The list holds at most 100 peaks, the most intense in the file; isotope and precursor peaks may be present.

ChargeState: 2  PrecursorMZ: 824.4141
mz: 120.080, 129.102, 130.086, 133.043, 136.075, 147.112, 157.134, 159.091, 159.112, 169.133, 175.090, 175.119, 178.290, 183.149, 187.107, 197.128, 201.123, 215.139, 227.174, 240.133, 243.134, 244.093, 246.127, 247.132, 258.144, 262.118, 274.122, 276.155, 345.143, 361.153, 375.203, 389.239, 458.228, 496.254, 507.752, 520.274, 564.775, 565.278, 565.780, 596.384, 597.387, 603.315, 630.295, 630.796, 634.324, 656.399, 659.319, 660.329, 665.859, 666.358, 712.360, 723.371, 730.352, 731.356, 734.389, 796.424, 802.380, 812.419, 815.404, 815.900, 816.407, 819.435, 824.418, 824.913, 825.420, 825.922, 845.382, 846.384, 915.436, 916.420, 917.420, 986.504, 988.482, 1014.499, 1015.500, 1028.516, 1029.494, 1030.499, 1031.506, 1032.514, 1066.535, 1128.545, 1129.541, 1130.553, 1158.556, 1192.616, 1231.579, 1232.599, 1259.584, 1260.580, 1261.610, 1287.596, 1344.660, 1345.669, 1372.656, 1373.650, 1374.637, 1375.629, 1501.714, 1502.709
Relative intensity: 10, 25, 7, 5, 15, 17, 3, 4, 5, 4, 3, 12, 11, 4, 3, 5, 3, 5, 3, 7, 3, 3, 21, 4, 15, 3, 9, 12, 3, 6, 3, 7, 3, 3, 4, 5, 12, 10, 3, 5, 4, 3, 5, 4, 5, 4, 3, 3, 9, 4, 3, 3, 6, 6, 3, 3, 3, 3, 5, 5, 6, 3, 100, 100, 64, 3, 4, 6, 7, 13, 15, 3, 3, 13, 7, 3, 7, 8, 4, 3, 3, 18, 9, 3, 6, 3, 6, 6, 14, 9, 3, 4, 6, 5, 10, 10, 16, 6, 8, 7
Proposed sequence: AMDQARELVNMLEK
Confidence in the match: secure
Mods: none
Elemental formula: C68H118N20O23S2
Monoisotopic mass: 1646.8120 Da
Error: +1.0 ppm
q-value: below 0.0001
Source protein: Piwi-like protein 2 (Piwil2, Q8CDG1)
Location: 612-625
Species: Mus musculus
Neutral mass: 1646.814 Da
Stretches of unproven order: A1-M2, Q4-L8
Matched peaks: [(147.112, "y1"), (276.155, "y2"), (389.239, "y3"), (520.274, "y4"), (634.324, "y5"), (665.859, "y11(2+)"), (723.371, "y12(2+)"), (915.436, "b8"), (1014.499, "b9"), (507.752, "b9(2+)"), (1128.545, "b10"), (564.775, "b10(2+)"), (1259.584, "b11"), (630.295, "b11(2+)"), (1372.656, "b12"), (1501.714, "b13"), (129.102, "y1-H2O"), (130.086, "y1-NH3"), (258.144, "y2-H2O"), (175.090, "a2"), (986.504, "a9"), (815.404, "prec-H2O(2+)"), (565.278, "b10(2+) 13C"), (565.780, "b10(2+) 13C2"), (630.796, "b11(2+) 13C"), (666.358, "y11(2+) 13C"), (815.900, "prec-H2O(2+) 13C"), (816.407, "prec-H2O(2+) 13C2"), (1015.500, "b9 13C"), (1129.541, "b10 13C"), (1130.553, "b10 13C2"), (1260.580, "b11 13C"), (1373.650, "b12 13C"), (1502.709, "b13 13C")]

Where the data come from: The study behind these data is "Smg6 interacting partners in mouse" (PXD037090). Taxonomy: Mus musculus. Experimental condition: material: chromatoid body from testis; genotype: control (Smg6 floxed, Ngn3-Cre negative); extract: DDX4 immunoprecipitation (chromatoid body isolation). The digest was prepared with trypsin. Fragment spectra were generated by HCD and measured on LTQ Orbitrap Elite.